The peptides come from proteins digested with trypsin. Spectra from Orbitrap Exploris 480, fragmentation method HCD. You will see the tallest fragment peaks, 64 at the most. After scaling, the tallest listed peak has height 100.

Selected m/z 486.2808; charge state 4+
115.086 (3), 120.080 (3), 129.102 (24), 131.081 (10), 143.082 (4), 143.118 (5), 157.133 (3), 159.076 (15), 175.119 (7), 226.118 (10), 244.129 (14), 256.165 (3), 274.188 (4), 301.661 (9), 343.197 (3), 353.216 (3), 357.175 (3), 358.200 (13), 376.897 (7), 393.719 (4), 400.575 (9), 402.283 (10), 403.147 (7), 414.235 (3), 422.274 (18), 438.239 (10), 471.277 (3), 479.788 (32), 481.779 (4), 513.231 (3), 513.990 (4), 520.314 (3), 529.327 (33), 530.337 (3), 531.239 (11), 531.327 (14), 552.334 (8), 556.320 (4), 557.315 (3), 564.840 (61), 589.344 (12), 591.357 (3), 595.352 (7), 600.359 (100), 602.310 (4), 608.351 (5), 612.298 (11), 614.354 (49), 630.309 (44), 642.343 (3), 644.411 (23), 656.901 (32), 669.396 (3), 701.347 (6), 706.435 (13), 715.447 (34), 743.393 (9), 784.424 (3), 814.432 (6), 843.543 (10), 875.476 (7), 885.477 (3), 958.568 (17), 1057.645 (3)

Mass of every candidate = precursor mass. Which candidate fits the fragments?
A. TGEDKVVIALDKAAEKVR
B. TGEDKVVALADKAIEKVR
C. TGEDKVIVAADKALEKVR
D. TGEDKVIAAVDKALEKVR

Candidate D, TGEDKVIAAVDKALEKVR. Matched b and y ions per candidate: 14 for A, 20 for B, 23 for C and 30 for D.

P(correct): 0.99
Peak assignments: 115.086 is internal AA-CO | 131.081 is a2 | 143.082 is internal AA | 159.076 is b2 | 175.119 is y1 | 244.129 is internal DK | 256.165 is internal IAA | 274.188 is y2 | 343.197 is internal DKV | 353.216 is y9+++ | 357.175 is internal AAVD | 376.897 is y10+++ | 400.575 is y11+++ | 402.283 is y3 | 403.147 is b4 | 414.235 is internal AVDK | 422.274 is y7++ | 471.277 is y8-NH3++ | 479.788 is y8++ | 481.779 is parent-H2O++++ | 513.231 is b5-H2O | 513.990 is y14+++ | 520.314 is y9-H2O++ | 529.327 is y9++ | 531.239 is b5 | 531.327 is y4 | 552.334 is y15+++ | 564.840 is y10++ | 591.357 is y11-H2O++ | 595.352 is y16+++ | 600.359 is y11++ | 602.310 is a6 | 612.298 is b6-H2O | 614.354 is y17+++ | 630.309 is b6 | 644.411 is y5 | 656.901 is y12++ | 706.435 is y13++ | 715.447 is y6 | 743.393 is b7 | 814.432 is b8 | 843.543 is y7 | 885.477 is b9 | 958.568 is y8 | 1057.645 is y9